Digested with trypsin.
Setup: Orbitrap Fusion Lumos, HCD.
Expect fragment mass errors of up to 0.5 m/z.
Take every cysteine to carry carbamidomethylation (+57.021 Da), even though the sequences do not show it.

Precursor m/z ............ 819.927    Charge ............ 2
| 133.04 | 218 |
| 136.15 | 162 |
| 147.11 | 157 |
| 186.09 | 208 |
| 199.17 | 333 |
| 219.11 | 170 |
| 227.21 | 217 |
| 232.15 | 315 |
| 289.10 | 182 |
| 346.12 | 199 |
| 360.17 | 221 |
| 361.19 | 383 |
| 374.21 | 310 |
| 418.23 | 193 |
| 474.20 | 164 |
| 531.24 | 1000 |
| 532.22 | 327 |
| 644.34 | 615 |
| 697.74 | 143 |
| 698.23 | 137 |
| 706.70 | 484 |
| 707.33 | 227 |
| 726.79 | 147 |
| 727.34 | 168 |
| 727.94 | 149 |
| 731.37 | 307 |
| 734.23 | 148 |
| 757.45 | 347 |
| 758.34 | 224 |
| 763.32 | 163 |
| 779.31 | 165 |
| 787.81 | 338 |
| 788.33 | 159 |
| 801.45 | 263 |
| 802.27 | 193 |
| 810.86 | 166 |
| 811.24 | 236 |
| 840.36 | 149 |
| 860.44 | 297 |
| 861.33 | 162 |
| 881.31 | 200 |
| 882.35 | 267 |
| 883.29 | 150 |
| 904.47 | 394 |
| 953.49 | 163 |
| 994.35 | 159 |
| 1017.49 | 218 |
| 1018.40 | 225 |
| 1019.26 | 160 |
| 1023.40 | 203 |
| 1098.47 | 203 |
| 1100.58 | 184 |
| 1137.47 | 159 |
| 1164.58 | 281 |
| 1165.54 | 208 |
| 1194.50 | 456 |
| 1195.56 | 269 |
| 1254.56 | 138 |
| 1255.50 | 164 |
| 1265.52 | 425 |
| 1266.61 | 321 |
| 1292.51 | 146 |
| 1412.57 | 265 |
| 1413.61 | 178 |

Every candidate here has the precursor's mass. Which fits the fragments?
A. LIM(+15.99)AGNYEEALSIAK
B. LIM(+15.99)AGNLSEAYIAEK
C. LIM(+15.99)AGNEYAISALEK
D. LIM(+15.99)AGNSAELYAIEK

A, that is, LIM(+15.99)AGNYEEALSIAK. Per candidate, the matched b and y ions number 15 for A, 11 for B, 11 for C and 10 for D.

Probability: 99%
Explained peaks: 147.11 is y1, 418.23 is y4, 531.24 is y5, 731.37 is y7, 860.44 is y8, 1023.40 is y9, 1137.47 is y10, 1194.50 is y11, 1265.52 is y12, 1412.57 is y13, 706.70 is y13++, 763.32 is y14++, 227.21 is b2, 374.21 is b3, 779.31 is b7, 199.17 is a2, 346.12 is a3, 474.20 is a5, 810.86 is p-H2O++, 532.22 is y5 isotope, 861.33 is y8 isotope, 1195.56 is y11 isotope, 1266.61 is y12 isotope, 1413.61 is y13 isotope